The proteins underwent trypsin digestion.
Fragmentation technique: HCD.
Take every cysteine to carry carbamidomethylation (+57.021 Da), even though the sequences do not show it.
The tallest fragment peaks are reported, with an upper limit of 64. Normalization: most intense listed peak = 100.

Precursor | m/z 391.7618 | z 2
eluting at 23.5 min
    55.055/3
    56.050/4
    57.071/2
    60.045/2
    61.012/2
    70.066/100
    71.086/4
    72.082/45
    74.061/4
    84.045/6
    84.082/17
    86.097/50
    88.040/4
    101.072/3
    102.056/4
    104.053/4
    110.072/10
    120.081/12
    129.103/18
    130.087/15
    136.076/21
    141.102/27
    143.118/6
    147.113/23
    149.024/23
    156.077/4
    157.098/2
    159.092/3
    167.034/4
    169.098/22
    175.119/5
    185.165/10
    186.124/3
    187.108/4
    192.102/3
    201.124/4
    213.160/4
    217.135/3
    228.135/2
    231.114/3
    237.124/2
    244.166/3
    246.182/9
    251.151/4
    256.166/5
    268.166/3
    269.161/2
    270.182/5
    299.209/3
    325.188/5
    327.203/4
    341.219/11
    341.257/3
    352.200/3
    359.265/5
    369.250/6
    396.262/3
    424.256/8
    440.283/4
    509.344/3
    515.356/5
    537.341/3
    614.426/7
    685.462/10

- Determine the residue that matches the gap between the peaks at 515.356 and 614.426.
  Here the gap is 99.070, a match for valine (V) with its residue mass of 99.068.

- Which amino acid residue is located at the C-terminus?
  It is lysine (K).

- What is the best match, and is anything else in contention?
  #1 PAVGVLVK (almost certain)

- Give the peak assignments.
  * 70.066 = immonium P
* 72.082 = immonium V
* 84.082 = immonium K-NH3
* 86.097 = immonium L/I
* 129.103 = y1-H2O+
* 130.087 = y1-NH3+
* 141.102 = a2+
* 147.113 = y1+
* 157.098 = internal-VG
* 169.098 = b2+
* 185.165 = internal-VL-CO
* 213.160 = internal-VL
* 228.135 = internal-AVG
* 246.182 = y2+
* 256.166 = internal-VGV
* 268.166 = b3+
* 270.182 = internal-GVL
* 325.188 = b4+
* 327.203 = internal-AVGV
* 341.257 = y3-H2O+
* 359.265 = y3+
* 369.250 = internal-VGVL
* 396.262 = a5+
* 424.256 = b5+
* 509.344 = a6+
* 515.356 = y5+
* 537.341 = b6+
* 614.426 = y6+
* 685.462 = y7+

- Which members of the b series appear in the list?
  b2, b3, b4, b5 and b6.

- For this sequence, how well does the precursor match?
  Theoretical m/z = 391.7604, thus error = +3.7 ppm.

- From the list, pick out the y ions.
  y1, y2, y3, y5, y6 and y7.